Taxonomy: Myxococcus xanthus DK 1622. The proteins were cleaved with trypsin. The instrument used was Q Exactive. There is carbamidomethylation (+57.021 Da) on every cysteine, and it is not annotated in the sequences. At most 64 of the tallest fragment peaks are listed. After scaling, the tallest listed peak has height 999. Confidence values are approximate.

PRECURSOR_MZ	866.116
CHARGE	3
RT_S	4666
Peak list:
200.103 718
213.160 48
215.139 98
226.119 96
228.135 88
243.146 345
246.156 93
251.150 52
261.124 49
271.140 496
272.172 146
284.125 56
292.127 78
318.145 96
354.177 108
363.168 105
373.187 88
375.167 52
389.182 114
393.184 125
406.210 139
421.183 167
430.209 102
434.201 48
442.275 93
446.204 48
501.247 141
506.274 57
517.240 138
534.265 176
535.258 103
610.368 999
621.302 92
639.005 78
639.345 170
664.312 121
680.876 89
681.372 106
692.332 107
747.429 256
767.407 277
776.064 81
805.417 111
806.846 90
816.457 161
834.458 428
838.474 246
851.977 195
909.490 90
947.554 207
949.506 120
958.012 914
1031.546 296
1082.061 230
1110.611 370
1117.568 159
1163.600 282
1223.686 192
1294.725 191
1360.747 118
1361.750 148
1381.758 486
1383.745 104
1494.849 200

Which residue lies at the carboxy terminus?
R (arginine).

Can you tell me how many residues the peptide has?
Residue count: 25.

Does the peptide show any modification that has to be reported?
Nope.

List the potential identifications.
1. AAGAYTFPDAHLSAIYLSHPAGLPR (confidence 0.99)

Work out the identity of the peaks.
272.172 = y_2, 442.275 = y_4, 610.368 = y_6, 747.429 = y_7, 834.458 = y_8, 947.554 = y_9, 1110.611 = y_10, 1223.686 = y_11, 1294.725 = y_12, 1381.758 = y_13, 1494.849 = y_14, 816.457 = y_15^2, 851.977 = y_16^2, 909.490 = y_17^2, 958.012 = y_18^2, 1031.546 = y_19^2, 1082.061 = y_20^2, 1163.600 = y_21^2, 200.103 = b_3, 271.140 = b_4, 434.201 = b_5, 535.258 = b_6, 639.345 = y_12-NH3^2, 949.506 = y_18-NH3^2, 517.240 = b_6-H2O, 664.312 = b_7-H2O, 243.146 = a_4, 406.210 = a_5, 226.119 = internal PAG, 251.150 = internal HL, 284.125 = internal PDA, 292.127 = internal GAY, 363.168 = internal AGAY, 421.183 = internal PDAH, 501.247 = internal YLSH, 534.265 = internal PDAHL, 621.302 = internal PDAHLS